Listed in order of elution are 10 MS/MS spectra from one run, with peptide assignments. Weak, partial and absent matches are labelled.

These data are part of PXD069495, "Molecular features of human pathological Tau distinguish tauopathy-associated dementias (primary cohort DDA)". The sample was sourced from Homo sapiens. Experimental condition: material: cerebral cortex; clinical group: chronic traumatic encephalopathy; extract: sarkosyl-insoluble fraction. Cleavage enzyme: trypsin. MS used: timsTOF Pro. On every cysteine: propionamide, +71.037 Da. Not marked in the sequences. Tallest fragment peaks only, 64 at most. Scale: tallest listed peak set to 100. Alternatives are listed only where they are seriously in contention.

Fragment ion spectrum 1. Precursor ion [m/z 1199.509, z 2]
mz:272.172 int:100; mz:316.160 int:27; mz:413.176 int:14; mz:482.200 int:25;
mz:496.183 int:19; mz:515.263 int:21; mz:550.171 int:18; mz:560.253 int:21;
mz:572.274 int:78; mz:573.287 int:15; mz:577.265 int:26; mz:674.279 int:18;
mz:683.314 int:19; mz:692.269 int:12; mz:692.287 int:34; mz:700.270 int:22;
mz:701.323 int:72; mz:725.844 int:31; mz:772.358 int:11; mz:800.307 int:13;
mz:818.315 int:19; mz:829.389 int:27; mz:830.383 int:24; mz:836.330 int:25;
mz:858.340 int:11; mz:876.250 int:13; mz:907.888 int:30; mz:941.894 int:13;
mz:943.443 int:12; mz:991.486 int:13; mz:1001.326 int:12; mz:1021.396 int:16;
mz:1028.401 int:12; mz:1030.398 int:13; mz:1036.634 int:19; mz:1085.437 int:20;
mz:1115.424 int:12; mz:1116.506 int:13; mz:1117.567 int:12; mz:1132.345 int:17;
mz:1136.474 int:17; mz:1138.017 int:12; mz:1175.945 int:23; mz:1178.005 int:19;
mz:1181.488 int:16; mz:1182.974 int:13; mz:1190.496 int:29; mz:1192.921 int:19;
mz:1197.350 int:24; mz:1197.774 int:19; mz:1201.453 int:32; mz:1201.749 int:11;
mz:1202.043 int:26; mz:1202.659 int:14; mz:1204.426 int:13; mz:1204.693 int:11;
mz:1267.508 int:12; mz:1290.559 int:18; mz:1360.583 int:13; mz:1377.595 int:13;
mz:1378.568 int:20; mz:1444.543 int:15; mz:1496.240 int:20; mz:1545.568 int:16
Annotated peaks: y2 +PR (272.172), y5 +GAD (515.263), y6 +G (572.274), y7 +E (701.323), y8 +A (772.358), y9 +G (829.389), y11 +CL (1116.506), y12 +C (1290.559), y13 +S (1377.595), b9 (692.287), b11 +GS (836.330), y7-H2O (683.314), y13-NH3 (1360.583), b6-H2O (413.176), b9-H2O (674.279), b11-H2O (818.315), precursor-H2O^2 (1190.496)
Putative peptide: GATGGSSSSGSGAGSCCLGAEGGADPR
Confidence in the match: highly likely, 90%
Residues the ladder does not order: G1-S9, G10-S11, G12-G14, C17-L18, G23-D25, P26-R27

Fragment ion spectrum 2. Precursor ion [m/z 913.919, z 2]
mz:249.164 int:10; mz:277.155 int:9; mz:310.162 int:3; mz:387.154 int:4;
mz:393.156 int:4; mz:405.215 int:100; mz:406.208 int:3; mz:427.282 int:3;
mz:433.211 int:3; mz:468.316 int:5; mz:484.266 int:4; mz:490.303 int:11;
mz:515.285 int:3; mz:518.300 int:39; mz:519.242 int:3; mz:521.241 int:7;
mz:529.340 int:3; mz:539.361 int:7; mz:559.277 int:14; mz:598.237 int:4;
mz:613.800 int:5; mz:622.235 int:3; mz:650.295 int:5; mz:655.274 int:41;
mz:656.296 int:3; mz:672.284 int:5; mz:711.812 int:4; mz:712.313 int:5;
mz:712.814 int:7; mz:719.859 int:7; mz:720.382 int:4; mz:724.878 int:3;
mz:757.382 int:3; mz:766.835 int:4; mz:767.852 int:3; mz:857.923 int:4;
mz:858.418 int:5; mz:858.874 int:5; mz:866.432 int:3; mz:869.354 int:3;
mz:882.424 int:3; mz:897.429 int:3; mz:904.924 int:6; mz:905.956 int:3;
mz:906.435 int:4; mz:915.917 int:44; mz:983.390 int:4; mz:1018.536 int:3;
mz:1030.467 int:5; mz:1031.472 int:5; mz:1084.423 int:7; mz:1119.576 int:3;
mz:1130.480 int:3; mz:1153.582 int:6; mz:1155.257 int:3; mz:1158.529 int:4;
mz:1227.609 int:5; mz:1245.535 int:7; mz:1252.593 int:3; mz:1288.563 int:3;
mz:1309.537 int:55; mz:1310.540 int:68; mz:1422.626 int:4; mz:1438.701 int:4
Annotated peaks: y4 (521.241), y8 (983.390), y9 +T (1084.423), y11 +PQ (1309.537), y11^2 (655.274), y12 +I (1422.626), y12^2 (711.812), b2 +LY (277.155), b3 +Q (405.215), b4 +I (518.300), y10-NH3^2 (598.237), y11-CH4SO (1245.535), y13-H2O^2 (766.835), a2 (249.164), a4 (490.303), precursor-H2O^2 (904.924), y12^2+i (712.313), y12^2+2i (712.814), y11+i (1310.540)
Putative peptide: LYQIPQTDM[Oxidation]AECAEK
Confidence in the match: highly likely, 90%
Residues the ladder does not order: L1-Y2, P5-Q6, D8-E11, C12-K15

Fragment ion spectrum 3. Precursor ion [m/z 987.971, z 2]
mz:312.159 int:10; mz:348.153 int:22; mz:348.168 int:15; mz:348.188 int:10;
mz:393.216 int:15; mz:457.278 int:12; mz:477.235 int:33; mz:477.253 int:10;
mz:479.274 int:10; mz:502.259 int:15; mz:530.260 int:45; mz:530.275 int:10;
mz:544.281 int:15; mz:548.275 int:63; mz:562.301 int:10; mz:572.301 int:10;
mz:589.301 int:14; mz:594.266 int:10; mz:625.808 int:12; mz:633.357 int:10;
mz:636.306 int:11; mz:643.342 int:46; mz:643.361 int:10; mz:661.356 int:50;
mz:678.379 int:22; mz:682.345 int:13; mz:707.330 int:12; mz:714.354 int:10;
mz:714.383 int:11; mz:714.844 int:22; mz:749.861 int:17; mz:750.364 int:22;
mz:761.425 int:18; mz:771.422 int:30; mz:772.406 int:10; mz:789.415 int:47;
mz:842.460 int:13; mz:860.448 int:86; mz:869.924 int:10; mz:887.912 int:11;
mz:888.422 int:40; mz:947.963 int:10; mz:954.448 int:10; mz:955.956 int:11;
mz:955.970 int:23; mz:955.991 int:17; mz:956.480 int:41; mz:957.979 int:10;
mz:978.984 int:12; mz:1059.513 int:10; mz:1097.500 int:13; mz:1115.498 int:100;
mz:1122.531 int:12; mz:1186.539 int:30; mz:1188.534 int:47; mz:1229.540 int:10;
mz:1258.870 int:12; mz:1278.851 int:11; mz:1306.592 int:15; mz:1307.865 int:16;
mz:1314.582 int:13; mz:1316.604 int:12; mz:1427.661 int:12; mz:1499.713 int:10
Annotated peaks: y3 +M[Oxidation]VK (393.216), y5 +EN (636.306), y9 (1115.498), y10 +A (1186.539), y11 +Q (1314.582), y12 +L (1427.661), y12^2 (714.354), y13^2 +A (749.861), y15^2 +FE (887.912), b3 +TVF (348.188), b4 +E (477.235), b5 +A (548.275), b6 +L (661.356), b7 +Q (789.415), b8 +A (860.448), y5-CH4SO (572.301), y8-CH4SO (954.448), y9-H2O (1097.500), y10-CH4SO (1122.531), y12-CH4SO^2 (682.345), b5-H2O (530.260), b6-H2O (643.342), a6 (633.357), a7 (761.425), precursor-CH4SO^2 (955.970), precursor-H2O^2 (978.984), int. FEA (348.153), y13^2+i (750.364), precursor-CH4SO^2+i (956.480)
Putative peptide: TVFEALQAPACHENM[Oxidation]VK
Confidence in the match: almost certain, 99%
Residues the ladder does not order: T1-V2, P9-H12, E13-N14, M15-K17

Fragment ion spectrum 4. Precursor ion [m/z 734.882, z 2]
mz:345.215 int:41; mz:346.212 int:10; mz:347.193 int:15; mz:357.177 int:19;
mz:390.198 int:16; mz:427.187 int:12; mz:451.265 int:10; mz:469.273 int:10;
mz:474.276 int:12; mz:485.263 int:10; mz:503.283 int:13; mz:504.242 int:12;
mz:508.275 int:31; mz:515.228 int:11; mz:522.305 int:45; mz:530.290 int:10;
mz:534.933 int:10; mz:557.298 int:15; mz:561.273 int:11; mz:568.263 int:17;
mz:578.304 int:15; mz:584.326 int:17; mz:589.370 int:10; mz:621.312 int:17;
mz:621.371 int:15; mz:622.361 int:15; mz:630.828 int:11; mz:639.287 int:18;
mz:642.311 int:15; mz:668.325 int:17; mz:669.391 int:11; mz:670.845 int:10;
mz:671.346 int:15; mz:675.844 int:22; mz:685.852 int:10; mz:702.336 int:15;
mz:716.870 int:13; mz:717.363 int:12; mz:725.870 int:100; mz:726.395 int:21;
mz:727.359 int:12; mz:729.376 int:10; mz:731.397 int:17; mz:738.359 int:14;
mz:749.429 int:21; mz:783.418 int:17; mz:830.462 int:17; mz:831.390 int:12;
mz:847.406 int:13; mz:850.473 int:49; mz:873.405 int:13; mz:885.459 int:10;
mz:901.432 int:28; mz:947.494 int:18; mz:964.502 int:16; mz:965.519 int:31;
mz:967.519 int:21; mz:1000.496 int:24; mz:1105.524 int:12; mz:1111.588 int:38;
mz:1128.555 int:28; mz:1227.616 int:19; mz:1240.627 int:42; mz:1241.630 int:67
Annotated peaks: y3 +PTK (345.215), y4 +Y (508.275), y5 +Y (671.346), y7 +TE (901.432), y8 +V (1000.496), y9 +Q (1128.555), y10 +V (1227.616), b4 (469.273), b6 +VT (669.391), b4-H2O (451.265), precursor-H2O^2 (725.870)
Putative peptide: LQVQVTEYYPTK
Confidence in the match: highly likely, 90%
Residues the ladder does not order: L1-Q2, P10-K12

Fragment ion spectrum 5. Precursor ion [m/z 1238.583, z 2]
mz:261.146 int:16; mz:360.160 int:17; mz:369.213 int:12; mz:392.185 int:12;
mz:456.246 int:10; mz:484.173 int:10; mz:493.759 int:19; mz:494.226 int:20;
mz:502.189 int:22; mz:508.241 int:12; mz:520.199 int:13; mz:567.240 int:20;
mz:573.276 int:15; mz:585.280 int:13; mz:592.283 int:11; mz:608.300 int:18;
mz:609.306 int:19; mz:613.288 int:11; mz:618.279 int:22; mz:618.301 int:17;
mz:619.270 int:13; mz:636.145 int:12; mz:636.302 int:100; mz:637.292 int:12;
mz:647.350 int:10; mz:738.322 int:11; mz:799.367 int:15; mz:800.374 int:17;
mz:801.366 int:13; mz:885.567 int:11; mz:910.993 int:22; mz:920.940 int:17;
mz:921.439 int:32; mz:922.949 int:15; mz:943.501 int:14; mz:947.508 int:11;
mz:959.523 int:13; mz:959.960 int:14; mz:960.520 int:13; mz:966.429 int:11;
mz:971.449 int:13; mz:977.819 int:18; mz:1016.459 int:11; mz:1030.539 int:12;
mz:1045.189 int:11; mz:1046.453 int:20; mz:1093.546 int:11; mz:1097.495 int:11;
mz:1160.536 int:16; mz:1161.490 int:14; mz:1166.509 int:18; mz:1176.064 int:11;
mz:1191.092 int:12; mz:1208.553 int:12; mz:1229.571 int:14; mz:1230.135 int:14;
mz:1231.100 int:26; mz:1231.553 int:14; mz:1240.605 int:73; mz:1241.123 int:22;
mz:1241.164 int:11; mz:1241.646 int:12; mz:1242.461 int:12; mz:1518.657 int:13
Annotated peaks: y4 (494.226), y7 +GTF (799.367), y17^2 (920.940), b6 (636.302), b9 +PII (959.523), b10 +A (1030.539), y10-NH3 (1097.495), b5-NH3 (520.199), b6-H2O (618.279), b6-NH3 (619.270), a6 (608.300), precursor-H2O^2 (1229.571), y17^2+i (921.439), b9+i (960.520)
Putative peptide: QTYSGVPIIAANM[Oxidation]DTVGTFEM[Oxidation]AK
Confidence in the match: about even, 60%
Competing matches: none of these [about even, 40%]

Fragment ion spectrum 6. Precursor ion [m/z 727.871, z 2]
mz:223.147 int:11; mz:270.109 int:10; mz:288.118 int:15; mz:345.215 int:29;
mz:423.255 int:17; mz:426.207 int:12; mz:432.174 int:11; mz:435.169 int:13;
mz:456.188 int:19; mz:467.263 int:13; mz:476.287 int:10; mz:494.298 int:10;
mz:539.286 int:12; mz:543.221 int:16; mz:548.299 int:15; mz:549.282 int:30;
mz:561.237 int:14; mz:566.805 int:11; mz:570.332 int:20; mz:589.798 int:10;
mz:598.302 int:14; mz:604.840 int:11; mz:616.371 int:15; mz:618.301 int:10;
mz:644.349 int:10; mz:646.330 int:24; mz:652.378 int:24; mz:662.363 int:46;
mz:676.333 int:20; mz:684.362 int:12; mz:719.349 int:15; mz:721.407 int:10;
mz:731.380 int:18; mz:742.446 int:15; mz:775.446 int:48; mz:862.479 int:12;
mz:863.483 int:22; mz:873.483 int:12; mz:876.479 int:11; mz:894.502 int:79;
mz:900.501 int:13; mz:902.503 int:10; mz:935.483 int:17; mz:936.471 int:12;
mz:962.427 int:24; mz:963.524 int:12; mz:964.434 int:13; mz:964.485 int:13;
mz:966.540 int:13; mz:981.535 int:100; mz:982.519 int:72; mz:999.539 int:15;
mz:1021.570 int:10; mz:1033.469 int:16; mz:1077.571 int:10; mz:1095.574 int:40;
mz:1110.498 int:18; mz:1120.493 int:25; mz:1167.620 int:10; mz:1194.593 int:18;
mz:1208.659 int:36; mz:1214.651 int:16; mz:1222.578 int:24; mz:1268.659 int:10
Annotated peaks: y3 +PTK (345.215), y7 (742.446), y8 +M (873.483), y10 +CF (1194.593), y11^2 +P (646.330), b3 +YPC (435.169), b9 (1110.498), precursor-NH3^2 (719.349)
Putative peptide: YPCFMGINIPTK
Confidence in the match: highly likely, 90%
Residues the ladder does not order: G6-I9, P10-K12

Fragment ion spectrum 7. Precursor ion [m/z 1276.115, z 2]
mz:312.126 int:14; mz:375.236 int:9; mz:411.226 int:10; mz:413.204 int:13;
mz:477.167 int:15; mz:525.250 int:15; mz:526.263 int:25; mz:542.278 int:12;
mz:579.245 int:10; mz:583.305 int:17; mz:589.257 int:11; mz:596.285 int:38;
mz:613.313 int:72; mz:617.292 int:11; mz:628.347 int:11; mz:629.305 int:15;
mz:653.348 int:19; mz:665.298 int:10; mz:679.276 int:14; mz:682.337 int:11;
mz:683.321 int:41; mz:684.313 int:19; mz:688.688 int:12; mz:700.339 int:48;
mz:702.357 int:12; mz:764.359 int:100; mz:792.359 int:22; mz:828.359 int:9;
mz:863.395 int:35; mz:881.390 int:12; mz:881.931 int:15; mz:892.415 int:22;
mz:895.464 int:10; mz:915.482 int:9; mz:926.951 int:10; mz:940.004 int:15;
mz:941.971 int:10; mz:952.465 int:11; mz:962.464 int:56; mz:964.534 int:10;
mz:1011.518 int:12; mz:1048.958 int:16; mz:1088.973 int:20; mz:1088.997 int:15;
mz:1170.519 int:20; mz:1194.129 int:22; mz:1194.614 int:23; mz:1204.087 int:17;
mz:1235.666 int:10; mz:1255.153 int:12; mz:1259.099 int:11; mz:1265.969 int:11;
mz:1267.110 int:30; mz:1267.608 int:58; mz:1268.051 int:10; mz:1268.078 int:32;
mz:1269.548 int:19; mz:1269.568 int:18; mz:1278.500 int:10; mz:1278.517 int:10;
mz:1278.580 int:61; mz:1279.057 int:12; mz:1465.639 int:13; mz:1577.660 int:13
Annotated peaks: y3 +YTK (411.226), y5 +LE (653.348), y7 +EI (895.464), b4 (542.278), b5 +A (613.313), b6 +S (700.339), b4-NH3 (525.250), b5-NH3 (596.285), b6-H2O (682.337), b6-NH3 (683.321), precursor-H2O^2 (1267.110), precursor-NH3^2 (1267.608)
Putative peptide: QWNLASPSEETLNEGEILEYTK
Confidence in the match: highly likely, 90%
Residues the ladder does not order: Q1-L4, P7-G15, E16-I17, L18-E19, Y20-K22

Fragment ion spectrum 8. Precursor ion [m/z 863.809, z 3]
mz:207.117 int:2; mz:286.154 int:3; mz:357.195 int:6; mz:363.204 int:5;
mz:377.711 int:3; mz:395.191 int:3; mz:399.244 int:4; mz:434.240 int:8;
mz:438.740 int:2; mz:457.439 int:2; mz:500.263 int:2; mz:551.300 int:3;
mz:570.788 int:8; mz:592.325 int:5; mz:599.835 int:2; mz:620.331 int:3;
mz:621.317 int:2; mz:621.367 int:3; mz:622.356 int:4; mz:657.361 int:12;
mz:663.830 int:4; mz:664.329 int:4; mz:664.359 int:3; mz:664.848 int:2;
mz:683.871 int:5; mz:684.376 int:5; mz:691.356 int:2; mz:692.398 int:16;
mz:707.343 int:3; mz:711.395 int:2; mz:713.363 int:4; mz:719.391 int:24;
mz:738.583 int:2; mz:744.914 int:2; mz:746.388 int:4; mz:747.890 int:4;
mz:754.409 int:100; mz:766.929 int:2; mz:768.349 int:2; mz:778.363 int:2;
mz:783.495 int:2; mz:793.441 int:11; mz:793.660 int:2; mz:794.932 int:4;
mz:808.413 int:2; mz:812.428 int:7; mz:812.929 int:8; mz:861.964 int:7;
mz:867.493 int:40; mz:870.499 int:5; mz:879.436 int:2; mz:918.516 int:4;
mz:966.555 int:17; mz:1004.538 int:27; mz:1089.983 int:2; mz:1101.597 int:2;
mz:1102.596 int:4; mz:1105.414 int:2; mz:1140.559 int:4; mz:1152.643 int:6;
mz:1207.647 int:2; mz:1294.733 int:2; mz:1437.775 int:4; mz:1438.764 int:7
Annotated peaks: y7 (657.361), y8 +P (754.409), y8^2 (377.711), y9 +I (867.493), y10 +V (966.555), y11 +W (1152.643), y15^2 (744.914), y16^2 +P (793.441), b6 (621.367), b7 +A (692.398), b11 (1004.538), b12 +P (1101.597), b16 (1437.775), int. WV (286.154), int. AWV (357.195), int. APPP (363.204), int. APPE (395.191), int. PPPAA (434.240)
Putative peptide: LLAPPEAPGSAPPPAAWVIPGPTTGPK
Confidence in the match: highly likely, 90%
Residues the ladder does not order: L1-E6, P8-A11, P13-A16, G21-K27

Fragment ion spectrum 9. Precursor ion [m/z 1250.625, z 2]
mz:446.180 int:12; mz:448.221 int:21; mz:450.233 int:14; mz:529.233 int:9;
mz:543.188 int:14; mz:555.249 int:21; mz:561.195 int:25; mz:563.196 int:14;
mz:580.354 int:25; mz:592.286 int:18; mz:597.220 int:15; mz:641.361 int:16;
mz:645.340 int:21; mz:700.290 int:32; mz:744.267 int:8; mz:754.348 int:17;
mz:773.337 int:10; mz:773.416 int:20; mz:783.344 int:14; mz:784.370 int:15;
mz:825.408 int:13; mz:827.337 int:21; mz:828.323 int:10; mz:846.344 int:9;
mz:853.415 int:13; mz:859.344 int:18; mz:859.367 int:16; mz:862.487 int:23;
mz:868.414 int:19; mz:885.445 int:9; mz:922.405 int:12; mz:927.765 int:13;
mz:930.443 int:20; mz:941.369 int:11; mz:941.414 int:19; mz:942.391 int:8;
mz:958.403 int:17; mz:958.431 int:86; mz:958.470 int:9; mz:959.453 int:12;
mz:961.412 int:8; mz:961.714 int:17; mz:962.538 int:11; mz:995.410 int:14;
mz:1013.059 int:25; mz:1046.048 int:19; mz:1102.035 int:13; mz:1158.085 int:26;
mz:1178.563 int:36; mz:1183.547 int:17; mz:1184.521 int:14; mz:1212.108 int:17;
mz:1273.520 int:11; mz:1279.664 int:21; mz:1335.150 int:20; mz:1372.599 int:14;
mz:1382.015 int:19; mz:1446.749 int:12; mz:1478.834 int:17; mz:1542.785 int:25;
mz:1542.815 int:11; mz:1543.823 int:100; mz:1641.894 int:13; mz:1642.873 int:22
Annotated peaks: y8 (862.487), y16 (1542.815), y17 +V (1641.894), y23^2 (1158.085), b5 (529.233), b8 +GCV (859.367), b9 +V (958.431), b12 +PGA (1183.547), y7-H2O (773.416), y16-CH4SO (1478.834), b9-NH3 (941.414), a9 (930.443)
Putative peptide: NAIDDGCVVPGAGAVEVAM[Oxidation]AEALIK
Confidence in the match: highly likely, 90%
Residues the ladder does not order: N1-A2, I3-D5, G6-V8, P10-A12, G13-V17, A18-K25

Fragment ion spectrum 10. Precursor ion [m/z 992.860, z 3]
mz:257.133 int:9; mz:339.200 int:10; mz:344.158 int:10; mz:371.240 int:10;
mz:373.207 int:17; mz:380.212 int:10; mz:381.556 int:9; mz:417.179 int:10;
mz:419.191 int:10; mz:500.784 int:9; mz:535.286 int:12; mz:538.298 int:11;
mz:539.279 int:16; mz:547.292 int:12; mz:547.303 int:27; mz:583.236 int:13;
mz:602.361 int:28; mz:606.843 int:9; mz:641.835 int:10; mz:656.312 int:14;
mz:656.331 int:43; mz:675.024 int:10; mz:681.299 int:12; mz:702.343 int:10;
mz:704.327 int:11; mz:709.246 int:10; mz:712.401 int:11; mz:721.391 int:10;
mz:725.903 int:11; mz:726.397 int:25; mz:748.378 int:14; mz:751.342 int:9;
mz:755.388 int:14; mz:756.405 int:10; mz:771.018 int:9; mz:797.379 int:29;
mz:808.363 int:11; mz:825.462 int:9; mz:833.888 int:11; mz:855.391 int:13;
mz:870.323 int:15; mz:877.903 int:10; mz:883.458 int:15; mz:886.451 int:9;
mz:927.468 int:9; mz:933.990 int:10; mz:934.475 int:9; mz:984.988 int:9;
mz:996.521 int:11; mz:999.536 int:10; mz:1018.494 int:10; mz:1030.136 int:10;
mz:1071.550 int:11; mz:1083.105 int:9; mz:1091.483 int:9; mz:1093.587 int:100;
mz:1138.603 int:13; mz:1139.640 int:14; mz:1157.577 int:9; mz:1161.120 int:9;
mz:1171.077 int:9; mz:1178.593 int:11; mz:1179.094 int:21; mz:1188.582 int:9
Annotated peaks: y3 +PEK (373.207), y6 +PDA (656.331), y7 +V (755.388), y8 +Q (883.458), y9 +L (996.521), y10 +P (1093.587), y10^2 (547.303), y13^2 +PFI (725.903), b4 (344.158), b12 (1138.603), y10-H2O^2 (538.298), b9-H2O (797.379), int. PLQ (339.200)
Putative peptide: GGQTVDSGLPLLSVSDPFIPLQVPDAPEK
Confidence in the match: highly likely, 90%
Residues the ladder does not order: G1-T4, V5-L12, S13-D16, P17-I19, P24-A26, P27-K29